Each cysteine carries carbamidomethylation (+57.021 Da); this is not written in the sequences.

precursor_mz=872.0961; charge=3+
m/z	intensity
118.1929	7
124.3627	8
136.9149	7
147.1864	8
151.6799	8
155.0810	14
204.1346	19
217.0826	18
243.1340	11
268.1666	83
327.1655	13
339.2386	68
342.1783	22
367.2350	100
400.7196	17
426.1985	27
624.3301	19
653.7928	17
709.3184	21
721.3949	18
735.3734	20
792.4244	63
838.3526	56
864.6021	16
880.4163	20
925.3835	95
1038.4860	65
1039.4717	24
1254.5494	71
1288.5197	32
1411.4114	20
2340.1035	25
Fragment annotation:
204.1346 y2 +GK
709.3184 y6
838.3526 y7 +E
925.3835 y8 +S
1038.4860 y9 +L
1254.5494 y11 +SE
155.0810 b2 +PG
268.1666 b3 +I
367.2350 b4 +V
721.3949 b7 +PQE
792.4244 b8 +A
339.2386 a4
217.0826 int. SE
243.1340 int. EL
426.1985 int. PQEA
ID: PGIVPQEAPVGNSLSELSEENFDGK via the M+1 peak, probability 0.90
Calculated monoisotopic mass: 2612.2606 Da
Bond coverage: 11 of 24
Source protein: Protein transport protein Sec16A (SEC16A, O15027)
Residues: 2025-2049
Measured neutral mass: 2613.266 Da (M+1 peak)

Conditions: The biological material was derived from Homo sapiens. MS/MS fragmentation: HCD.